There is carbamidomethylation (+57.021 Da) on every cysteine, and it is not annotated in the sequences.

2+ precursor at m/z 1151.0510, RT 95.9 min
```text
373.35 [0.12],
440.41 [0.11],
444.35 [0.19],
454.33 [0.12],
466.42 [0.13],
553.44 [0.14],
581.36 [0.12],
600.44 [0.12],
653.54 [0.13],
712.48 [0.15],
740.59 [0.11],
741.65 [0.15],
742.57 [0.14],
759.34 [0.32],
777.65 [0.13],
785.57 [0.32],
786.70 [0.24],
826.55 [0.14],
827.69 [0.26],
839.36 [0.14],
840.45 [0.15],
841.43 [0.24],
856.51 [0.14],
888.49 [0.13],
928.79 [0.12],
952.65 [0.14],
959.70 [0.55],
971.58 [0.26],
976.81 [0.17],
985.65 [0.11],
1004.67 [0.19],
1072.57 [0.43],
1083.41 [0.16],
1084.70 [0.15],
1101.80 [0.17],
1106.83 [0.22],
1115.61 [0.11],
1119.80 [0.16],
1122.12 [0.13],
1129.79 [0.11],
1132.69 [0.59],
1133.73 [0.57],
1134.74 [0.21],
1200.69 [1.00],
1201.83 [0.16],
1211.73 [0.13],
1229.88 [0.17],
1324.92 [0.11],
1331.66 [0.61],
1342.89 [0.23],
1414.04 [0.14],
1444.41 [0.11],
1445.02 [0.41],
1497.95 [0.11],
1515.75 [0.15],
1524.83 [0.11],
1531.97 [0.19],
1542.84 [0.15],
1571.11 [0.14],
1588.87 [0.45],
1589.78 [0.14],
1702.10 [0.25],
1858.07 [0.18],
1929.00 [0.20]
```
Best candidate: LDDQQLGSLMGAIAEAEDAPEK
Assignment confidence: firm, 99%
Mods: none
Precursor mass error: +1.4 ppm
Explained intensity: 54%
Protein's organism: Myxococcus xanthus
Observed mass: 2300.087 Da
Order taken from the database: L1-Q5, G11-A12, A16-D18, P20-K22
Fragment assignments: {"373.35": "y3", "759.34": "y7", "888.49": "y8", "959.70": "y9", "1072.57": "y10", "1200.69": "y12", "1331.66": "y13", "1445.02": "y14", "1531.97": "y15", "1588.87": "y16", "1702.10": "y17", "600.44": "b5", "1101.80": "b10", "1229.88": "b12", "1342.89": "b13", "1414.04": "b14", "1542.84": "b15", "1858.07": "b18", "1929.00": "b19", "454.33": "b4-H2O", "839.36": "b8-H2O", "840.45": "b8-NH3", "952.65": "b9-H2O", "1084.70": "b10-NH3", "1211.73": "b12-H2O", "1324.92": "b13-H2O", "1524.83": "b15-H2O", "444.35": "y4 or a4", "1201.83": "y12 13C", "1589.78": "y16 13C"}

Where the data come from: Organism of origin: Myxococcus xanthus DK 1622. The sample: strain: DK1622; material: colony cells from interaction zone; medium: CTT agar (1.5%); pairing: wild type with wild type (non-boundary); genotype: wild type. The enzyme used for digestion was trypsin. For these measurements the instrument was LTQ Orbitrap Velos and fragmentation was done by CID. Low-resolution MS/MS; allow 0.5 m/z on fragment masses.